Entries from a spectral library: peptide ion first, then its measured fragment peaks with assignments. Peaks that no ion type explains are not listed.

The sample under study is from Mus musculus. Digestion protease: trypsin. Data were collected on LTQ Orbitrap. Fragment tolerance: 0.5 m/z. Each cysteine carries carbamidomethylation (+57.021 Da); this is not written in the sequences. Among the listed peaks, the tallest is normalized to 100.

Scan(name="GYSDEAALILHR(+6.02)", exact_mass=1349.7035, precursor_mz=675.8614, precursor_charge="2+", mz=[666.62, 657.27, 544.25, 431.29, 728.45, 799.48, 807.12, 565.75, 928.21, 789.26, 1170.32, 920.40, 318.21, 1130.43, 729.36, 432.32, 545.34, 308.14, 1033.27, 1043.33, 365.12, 1131.53, 513.25, 647.15, 694.20, 605.09], relInt=[100, 97, 94, 89, 66, 64, 42, 42, 34, 31, 31, 30, 30, 24, 21, 18, 18, 12, 12, 12, 9, 8, 8, 7, 7, 7], label=["prec-H2O²⁺", "y5", "y4", "y3", "y6", "y7", "b8", "y10²⁺", "y8", "b8-H2O", "b11", "b9", "y2", "y10", "y6 13C", "y3 13C", "y4 13C", "b3", "b10", "y9", "y6²⁺", "y10 13C", "y9-H2O²⁺", "y11²⁺", "b7", "b6-H2O"])
How sure: firm, 99%

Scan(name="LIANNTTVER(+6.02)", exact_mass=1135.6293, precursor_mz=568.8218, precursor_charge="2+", mz=[910.47, 559.60, 839.57, 611.51, 227.16, 199.13, 455.82, 725.40, 510.32, 310.30, 512.41, 409.34, 509.23, 893.48, 526.37, 610.37, 956.49, 298.25], relInt=[100, 51, 16, 11, 9, 9, 8, 8, 6, 6, 6, 4, 4, 4, 3, 3, 2, 1], label=["y8", "prec-H2O²⁺", "y7", "y5", "b2", "a2", "y8²⁺", "y6", "y4", "y2", "y9²⁺", "y3", "b5-NH3", "y8-NH3", "b5", "b6-NH3", "b9", "b3"])
How sure: firm, 99%